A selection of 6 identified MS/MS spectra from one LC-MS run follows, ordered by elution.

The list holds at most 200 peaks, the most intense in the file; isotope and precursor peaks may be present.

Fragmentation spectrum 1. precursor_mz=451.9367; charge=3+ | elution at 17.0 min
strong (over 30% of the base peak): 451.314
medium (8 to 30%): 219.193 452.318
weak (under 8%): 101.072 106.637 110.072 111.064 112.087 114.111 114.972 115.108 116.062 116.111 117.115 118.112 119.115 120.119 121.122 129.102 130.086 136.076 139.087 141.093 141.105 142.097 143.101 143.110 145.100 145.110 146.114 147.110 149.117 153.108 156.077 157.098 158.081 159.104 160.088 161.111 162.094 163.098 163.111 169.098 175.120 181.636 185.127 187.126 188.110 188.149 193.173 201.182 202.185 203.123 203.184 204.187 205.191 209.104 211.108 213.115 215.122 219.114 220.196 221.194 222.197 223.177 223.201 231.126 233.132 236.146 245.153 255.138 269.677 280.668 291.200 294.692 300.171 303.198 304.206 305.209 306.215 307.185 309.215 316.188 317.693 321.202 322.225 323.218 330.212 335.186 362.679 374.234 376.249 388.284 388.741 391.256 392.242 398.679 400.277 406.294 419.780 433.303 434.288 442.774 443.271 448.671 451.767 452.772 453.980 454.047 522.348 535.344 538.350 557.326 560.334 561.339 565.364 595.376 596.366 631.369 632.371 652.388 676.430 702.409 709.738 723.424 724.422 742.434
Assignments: 538.350 [y2], 269.677 [y2^2+], 595.376 [y3], 652.388 [y4], 723.424 [y5], 392.242 [b1], 560.334 [b3], 631.369 [b4], 702.409 [b5], 434.288 [y1-NH3], 317.693 [y4-H2O^2+], 114.111 [reporter], 115.108 [reporter], 116.111 [reporter], 117.115 [reporter], 118.112 [reporter], 119.115 [reporter], 120.119 [reporter], 121.122 [reporter], 561.339 [b3 iso1], 632.371 [b4 iso1], 724.422 [y5 iso1]
Peptide call: (itraq8)-SPAAAGGSK(itraq8) (confidence 0.90)
Precursor error: +0.7 ppm | Species: Penaeus vannamei

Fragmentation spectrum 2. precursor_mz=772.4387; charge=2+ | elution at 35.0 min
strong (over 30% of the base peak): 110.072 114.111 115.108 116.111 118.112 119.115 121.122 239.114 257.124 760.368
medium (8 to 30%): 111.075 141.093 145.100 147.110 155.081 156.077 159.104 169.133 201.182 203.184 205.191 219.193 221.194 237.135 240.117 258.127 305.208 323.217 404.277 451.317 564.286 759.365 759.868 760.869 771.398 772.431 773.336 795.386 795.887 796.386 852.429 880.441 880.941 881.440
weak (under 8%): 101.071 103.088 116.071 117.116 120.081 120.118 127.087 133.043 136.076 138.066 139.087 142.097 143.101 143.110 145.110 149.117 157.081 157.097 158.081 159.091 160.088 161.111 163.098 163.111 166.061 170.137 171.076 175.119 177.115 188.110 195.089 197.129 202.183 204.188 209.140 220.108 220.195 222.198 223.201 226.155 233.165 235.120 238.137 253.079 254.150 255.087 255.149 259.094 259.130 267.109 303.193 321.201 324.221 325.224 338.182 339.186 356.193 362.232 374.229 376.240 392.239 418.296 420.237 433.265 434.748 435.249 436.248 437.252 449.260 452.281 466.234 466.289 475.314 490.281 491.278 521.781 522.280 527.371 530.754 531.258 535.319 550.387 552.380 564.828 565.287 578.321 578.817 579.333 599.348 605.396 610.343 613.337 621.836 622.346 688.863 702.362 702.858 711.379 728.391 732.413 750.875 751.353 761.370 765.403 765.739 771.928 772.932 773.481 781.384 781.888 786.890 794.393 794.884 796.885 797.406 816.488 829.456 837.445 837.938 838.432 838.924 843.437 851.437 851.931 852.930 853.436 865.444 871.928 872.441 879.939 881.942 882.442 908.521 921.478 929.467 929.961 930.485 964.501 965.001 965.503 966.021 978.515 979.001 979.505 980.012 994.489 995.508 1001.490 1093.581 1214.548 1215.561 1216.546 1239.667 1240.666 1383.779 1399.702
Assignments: 451.317 [y1], 550.387 [y2], 816.488 [y4], 452.281 [b1], 599.348 [b2], 728.391 [b3], 865.444 [b4], 994.489 [b5], 110.072 [immonium H], 114.111 [reporter], 115.108 [reporter], 116.111 [reporter], 117.116 [reporter], 118.112 [reporter], 119.115 [reporter], 120.118 [reporter], 121.122 [reporter], 111.075 [immonium H iso1]
Peptide call: (itraq8)-FFEHEVK(itraq8) (confidence 0.85)
Precursor error: -1.8 ppm | Species: Penaeus vannamei

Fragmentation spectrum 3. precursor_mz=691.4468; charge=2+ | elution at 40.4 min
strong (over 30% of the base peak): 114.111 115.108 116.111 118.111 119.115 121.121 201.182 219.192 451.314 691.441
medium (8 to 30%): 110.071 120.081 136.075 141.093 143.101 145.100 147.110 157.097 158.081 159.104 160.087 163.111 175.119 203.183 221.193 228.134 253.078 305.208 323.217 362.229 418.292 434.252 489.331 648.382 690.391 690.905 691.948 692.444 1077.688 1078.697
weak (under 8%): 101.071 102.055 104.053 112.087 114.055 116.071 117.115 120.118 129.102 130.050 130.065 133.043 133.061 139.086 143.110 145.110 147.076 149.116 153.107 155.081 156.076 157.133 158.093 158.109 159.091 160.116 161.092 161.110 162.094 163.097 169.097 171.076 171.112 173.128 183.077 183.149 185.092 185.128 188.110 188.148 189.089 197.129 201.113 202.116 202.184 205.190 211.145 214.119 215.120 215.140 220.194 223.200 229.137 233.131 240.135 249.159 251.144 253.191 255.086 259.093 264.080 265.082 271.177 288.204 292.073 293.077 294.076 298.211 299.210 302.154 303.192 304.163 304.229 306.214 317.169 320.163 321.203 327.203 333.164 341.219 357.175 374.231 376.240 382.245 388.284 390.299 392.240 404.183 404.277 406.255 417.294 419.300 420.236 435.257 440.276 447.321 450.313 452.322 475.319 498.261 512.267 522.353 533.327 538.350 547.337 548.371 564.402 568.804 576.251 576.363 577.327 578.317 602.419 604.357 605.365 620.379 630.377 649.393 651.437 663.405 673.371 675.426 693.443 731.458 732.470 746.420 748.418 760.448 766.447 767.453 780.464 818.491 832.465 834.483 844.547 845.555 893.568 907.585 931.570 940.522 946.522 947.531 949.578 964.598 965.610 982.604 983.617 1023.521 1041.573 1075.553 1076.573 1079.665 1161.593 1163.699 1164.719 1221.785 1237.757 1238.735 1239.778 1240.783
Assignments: 451.314 [y1], 538.350 [y2], 651.437 [y3], 780.464 [y4], 893.568 [y5], 964.598 [y6], 418.292 [b1], 489.331 [b2], 602.419 [b3], 731.458 [b4], 844.547 [b5], 931.570 [b6], 390.299 [a1], 102.055 [immonium E], 114.111 [reporter], 115.108 [reporter], 116.111 [reporter], 117.115 [reporter], 118.111 [reporter], 119.115 [reporter], 120.118 [reporter], 121.121 [reporter], 419.300 [b1 iso1], 845.555 [b5 iso1], 965.610 [y6 iso1]
Peptide call: (itraq8)-LALEISK(itraq8) (confidence 0.90)
Precursor error: -0.8 ppm | Species: Penaeus vannamei

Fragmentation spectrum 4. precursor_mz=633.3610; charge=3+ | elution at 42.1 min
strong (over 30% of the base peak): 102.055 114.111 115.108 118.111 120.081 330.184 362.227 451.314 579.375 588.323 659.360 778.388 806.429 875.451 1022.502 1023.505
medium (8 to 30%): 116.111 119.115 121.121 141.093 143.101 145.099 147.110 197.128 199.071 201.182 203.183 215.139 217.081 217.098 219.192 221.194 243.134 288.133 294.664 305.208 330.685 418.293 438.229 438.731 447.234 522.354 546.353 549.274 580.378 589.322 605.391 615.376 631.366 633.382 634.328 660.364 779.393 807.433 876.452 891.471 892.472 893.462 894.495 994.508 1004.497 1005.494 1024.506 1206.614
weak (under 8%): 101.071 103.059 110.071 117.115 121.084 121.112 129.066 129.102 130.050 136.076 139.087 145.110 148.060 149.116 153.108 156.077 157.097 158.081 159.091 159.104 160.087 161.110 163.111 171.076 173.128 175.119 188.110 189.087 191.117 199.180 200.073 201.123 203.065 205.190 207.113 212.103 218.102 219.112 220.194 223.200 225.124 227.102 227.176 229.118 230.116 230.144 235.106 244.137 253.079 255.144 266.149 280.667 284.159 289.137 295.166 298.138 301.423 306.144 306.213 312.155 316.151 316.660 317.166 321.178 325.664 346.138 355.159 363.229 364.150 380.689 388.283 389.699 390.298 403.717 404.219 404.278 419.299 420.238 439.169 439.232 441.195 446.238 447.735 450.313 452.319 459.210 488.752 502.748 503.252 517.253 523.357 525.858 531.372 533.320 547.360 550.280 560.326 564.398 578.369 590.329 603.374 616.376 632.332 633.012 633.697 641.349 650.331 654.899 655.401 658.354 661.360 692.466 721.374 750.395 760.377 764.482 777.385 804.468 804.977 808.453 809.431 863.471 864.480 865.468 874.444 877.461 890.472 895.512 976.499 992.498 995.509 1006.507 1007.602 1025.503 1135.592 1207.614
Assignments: 451.314 [y1], 522.354 [y2], 579.375 [y3], 692.466 [y4], 1007.602 [y7], 420.238 [b1], 650.331 [b3], 778.388 [b4], 891.471 [b5], 1206.614 [b8], 760.377 [b4-H2O], 874.444 [b5-NH3], 750.395 [a4], 863.471 [a5], 101.071 [immonium Q], 102.055 [immonium E], 114.111 [reporter], 115.108 [reporter], 116.111 [reporter], 117.115 [reporter], 118.111 [reporter], 119.115 [reporter], 121.112 [reporter], 121.121 [reporter], 103.059 [immonium E iso1], 452.319 [y1 iso1], 523.357 [y2 iso1], 580.378 [y3 iso1], 779.393 [b4 iso1], 864.480 [a5 iso1], 892.472 [b5 iso1], 1207.614 [b8 iso1]
Peptide call: (itraq8)-DETQIISDLGAK(itraq8) (confidence 0.99)
Precursor error: -0.3 ppm | Species: Penaeus vannamei

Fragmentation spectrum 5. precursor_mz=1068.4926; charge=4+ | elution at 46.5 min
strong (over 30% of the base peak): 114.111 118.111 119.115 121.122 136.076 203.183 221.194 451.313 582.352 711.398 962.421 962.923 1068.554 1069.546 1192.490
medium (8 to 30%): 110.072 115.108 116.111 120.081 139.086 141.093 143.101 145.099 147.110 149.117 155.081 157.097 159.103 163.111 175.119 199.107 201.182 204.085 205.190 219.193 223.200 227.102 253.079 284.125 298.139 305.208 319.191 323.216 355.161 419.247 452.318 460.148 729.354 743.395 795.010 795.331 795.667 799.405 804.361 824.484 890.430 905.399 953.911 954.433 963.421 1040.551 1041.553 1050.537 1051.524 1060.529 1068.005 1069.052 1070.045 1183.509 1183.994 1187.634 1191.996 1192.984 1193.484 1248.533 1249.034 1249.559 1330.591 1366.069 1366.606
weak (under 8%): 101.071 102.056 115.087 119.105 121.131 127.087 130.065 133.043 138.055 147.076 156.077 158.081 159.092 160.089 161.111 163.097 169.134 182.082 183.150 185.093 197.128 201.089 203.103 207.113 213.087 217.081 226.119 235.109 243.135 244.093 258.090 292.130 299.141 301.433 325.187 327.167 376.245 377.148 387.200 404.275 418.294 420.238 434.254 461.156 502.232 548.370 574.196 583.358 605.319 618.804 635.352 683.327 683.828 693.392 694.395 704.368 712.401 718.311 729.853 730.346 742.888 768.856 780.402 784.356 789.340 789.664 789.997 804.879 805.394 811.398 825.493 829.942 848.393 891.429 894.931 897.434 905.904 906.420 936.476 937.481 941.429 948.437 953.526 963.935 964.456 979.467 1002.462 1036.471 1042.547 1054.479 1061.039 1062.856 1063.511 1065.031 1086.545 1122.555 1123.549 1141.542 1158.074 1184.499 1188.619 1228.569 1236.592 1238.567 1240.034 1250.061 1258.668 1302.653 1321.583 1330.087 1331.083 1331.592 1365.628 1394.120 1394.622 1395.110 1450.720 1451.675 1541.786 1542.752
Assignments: 451.313 [y1], 582.352 [y2], 711.398 [y3], 824.484 [y4], 953.526 [y5], 1040.551 [y6], 1187.634 [y7], 1258.668 [y8], 742.888 [y10^2+], 1541.786 [y11], 419.247 [b1], 799.405 [b4], 936.476 [b5], 1122.555 [b6], 1236.592 [b7], 618.804 [b7^2+], 1365.628 [b8], 683.327 [b8^2+], 768.856 [b10^2+], 804.361 [b11^2+], 905.399 [b13^2+], 962.421 [b14^2+], 1191.996 [b18^2+], 795.010 [b18^3+], 1248.533 [b19^2+], 1330.087 [b20^2+], 1394.120 [b22^2+], 693.392 [y3-H2O], 953.911 [b14-NH3^2+], 1240.034 [b19-NH3^2+], 226.119 [internal-AGP], 284.125 [internal-GPE], 292.130 [internal-YAG], 298.139 [internal-PEA], 355.161 [internal-AGPE], 460.148 [internal-PC(cam)SD], 102.056 [immonium E], 110.072 [immonium H], 133.043 [immonium C(cam)], 136.076 [immonium Y], 159.092 [immonium W], 114.111 [reporter], 115.108 [reporter], 116.111 [reporter], 118.111 [reporter], 119.105 [reporter], 119.115 [reporter], 121.122 [reporter], 299.141 [internal-PEA iso1], 452.318 [y1 iso1], 583.358 [y2 iso1], 683.828 [b8^2+ iso1], 712.401 [y3 iso1], 743.395 [y10^2+ iso1], 825.493 [y4 iso1], 905.904 [b13^2+ iso1], 937.481 [b5 iso1], 962.923 [b14^2+ iso1], 963.421 [b14^2+ iso2], 1041.553 [y6 iso1], 1042.547 [y6 iso2], 1123.549 [b6 iso1], 1192.490 [b18^2+ iso1], 1192.984 [b18^2+ iso2], 1193.484 [b18^2+ iso3], 1249.034 [b19^2+ iso1], 1330.591 [b20^2+ iso1], 1331.083 [b20^2+ iso2], 1331.592 [b20^2+ iso3], 1394.622 [b22^2+ iso1]
Peptide call: (itraq8)-NWGHHWNENGASDNPC(cam)SDIYAGPEAFSEIEMK(itraq8) (confidence 0.99)
Precursor error: +1.0 ppm

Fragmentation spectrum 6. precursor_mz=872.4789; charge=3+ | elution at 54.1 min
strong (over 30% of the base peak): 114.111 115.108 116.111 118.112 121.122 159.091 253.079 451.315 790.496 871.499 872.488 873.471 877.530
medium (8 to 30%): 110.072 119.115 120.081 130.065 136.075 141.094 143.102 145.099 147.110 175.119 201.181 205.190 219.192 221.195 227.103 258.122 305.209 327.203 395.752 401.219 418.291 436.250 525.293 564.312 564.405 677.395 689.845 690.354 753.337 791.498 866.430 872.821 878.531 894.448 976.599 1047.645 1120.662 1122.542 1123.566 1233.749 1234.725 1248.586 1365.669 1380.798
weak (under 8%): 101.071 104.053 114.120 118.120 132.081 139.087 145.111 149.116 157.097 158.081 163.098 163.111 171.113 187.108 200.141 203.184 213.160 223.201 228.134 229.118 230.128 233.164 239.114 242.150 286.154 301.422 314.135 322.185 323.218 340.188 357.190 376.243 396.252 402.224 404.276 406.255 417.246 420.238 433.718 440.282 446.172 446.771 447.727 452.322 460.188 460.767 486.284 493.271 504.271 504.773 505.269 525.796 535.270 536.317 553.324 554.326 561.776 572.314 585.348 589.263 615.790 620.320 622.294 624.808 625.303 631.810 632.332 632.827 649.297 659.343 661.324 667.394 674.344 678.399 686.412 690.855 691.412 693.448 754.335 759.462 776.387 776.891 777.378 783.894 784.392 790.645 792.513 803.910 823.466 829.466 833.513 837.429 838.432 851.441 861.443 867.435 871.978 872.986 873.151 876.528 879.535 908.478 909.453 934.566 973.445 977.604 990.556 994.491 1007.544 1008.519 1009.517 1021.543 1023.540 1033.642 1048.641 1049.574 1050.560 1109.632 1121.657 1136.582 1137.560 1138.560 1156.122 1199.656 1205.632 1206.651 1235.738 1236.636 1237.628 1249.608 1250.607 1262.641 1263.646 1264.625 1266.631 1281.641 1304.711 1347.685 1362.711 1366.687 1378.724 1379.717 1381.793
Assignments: 175.119 [y1], 401.219 [y3], 833.513 [y4], 1033.642 [y6], 1120.662 [y7], 1233.749 [y8], 1380.798 [y9], 420.238 [b1], 535.270 [b2], 622.294 [b3], 753.337 [b4], 866.430 [b5], 994.491 [b6], 1122.542 [b7], 286.154 [y2-H2O], 1365.669 [b9-NH3], 838.432 [a5], 872.488 [parent^3+], 101.071 [immonium Q], 104.053 [immonium M], 114.111 [reporter], 114.120 [reporter], 115.108 [reporter], 116.111 [reporter], 118.112 [reporter], 118.120 [reporter], 119.115 [reporter], 121.122 [reporter], 754.335 [b4 iso1], 867.435 [b5 iso1], 872.821 [parent^3+ iso1], 873.151 [parent^3+ iso2], 1121.657 [y7 iso1], 1381.793 [y9 iso1]
Peptide call: (itraq8)-DDSMLQQIFISSLK(itraq8)PER (confidence 0.90)
Precursor error: -3.9 ppm | Species: Penaeus vannamei

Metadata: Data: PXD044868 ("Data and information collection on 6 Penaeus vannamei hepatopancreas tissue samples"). Sample: Penaeus vannamei. Conditions of this sample: material: hepatopancreas; treatment: white spot syndrome virus infection; time: 12 h post infection. The proteins were cleaved with trypsin. The instrument was Q Exactive HF.